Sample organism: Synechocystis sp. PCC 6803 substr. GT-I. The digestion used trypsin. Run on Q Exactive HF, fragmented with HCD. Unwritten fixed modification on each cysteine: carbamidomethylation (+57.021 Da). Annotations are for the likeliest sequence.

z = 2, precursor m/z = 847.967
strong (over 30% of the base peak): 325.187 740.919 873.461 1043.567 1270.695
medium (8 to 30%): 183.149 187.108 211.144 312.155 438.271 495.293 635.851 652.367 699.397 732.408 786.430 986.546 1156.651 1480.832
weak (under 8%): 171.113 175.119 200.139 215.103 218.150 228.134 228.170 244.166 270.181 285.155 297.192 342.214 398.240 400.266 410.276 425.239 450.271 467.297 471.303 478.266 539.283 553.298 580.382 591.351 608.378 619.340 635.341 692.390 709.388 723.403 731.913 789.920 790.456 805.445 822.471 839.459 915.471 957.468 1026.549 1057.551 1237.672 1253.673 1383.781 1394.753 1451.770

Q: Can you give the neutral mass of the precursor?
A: That works out to 1693.919 Da: (m/z − 1.00728) × 2.

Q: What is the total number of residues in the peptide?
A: Its length is 16 residues.

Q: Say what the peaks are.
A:
* 244.166 = y2+ +PK
* 400.266 = y3+ +R
* 471.303 = y4+ +A
* 699.397 = y6+ +PM
* 786.430 = y7+ +S
* 873.461 = y8+ +S
* 986.546 = y9+ +I
* 1043.567 = y10+ +G
* 1156.651 = y11+ +L
* 1270.695 = y12+ +N
* 635.851 = y12++
* 1383.781 = y13+ +I
* 692.390 = y13++
* 1480.832 = y14+ +P
* 740.919 = y14++
* 790.456 = y15++ +V
* 215.103 = b2+ +DV
* 312.155 = b3+ +P
* 425.239 = b4+ +I
* 539.283 = b5+ +N
* 652.367 = b6+ +L
* 709.388 = b7+ +G
* 822.471 = b8+ +I
* 1451.770 = b14+
* 1026.549 = y10-NH3+
* 1253.673 = y12-NH3+
* 731.913 = y14-H2O++
* 732.408 = y14-NH3++
* 635.341 = b6-NH3+
* 805.445 = b8-NH3+
* 187.108 = a2+
* 839.459 = precursor-NH3++
* 171.113 = int LG
* 183.149 = int PI-CO
* 200.139 = int IN-CO
* 211.144 = int PI
* 228.134 = int IN
* 285.155 = int NLG
* 325.187 = int PIN
* 398.240 = int INLG
* 438.271 = int PINL
* 495.293 = int PINLG
* 608.378 = int PINLGI

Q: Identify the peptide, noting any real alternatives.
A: DVPINLGISSPMARPK
Confidence: 0.99
Close rivals: none

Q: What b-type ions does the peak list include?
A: b2, b3, b4, b5, b6, b7, b8 and b14.

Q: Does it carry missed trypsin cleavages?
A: No.

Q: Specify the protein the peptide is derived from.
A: Phosphoglycerate mutase (gpmB, P72649), residues 174 to 189.